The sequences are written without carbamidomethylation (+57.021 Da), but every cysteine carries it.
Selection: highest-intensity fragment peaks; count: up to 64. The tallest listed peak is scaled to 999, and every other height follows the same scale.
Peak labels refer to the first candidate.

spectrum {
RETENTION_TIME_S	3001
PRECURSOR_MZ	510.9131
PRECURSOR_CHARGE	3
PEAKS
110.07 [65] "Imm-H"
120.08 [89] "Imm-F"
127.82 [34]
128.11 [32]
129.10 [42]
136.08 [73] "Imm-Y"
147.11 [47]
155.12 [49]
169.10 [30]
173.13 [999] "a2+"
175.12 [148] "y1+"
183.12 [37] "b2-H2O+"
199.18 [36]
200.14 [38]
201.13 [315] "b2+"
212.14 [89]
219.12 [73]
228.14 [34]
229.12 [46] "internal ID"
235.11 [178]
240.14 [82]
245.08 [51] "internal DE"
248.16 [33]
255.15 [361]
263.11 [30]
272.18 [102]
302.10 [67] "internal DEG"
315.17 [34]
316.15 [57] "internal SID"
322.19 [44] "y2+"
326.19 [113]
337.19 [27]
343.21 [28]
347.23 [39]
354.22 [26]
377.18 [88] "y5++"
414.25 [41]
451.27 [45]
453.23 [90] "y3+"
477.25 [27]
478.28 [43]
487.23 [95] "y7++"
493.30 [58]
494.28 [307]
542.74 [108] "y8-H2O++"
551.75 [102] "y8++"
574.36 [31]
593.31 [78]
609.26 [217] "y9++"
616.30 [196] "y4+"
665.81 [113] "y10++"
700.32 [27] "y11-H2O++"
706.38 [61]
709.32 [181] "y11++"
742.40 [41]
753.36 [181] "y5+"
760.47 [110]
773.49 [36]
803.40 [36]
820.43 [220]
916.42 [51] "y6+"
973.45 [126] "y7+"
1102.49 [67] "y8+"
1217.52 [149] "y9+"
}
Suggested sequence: ISIDEGYHYMFR
Certainty: very strong
Mods: none
Molecular formula: C70H99N17O20S
Theoretical neutral mass: 1529.6973 Da
Intensity explained: 58%
Backbone bonds with an ion: 11 of 11
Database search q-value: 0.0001
Species: Carnobacterium maltaromaticum
Precursor neutral mass: 1529.717 Da

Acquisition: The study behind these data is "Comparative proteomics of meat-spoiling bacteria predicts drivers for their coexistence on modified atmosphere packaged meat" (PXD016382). Five meat-spoiling bacteria (Brochothrix thermosphacta and four lactic acid bacteria of the genera Carnobacterium and Leuconostoc) were grown in a meat simulation medium under constant aeration with air, 100% N2, 30% CO2/70% O2 or 30% CO2/70% N2. The study asks how oxygen and carbon dioxide reshape each species' proteome, using label-free quantitative proteomics of exponential-phase cells from triplicate cultures. Conditions of this sample: material: bacterial cells; medium: meat simulation medium; time: exponential growth phase. The digestion used trypsin. Instrument: Q Exactive HF-X; fragmentation: HCD.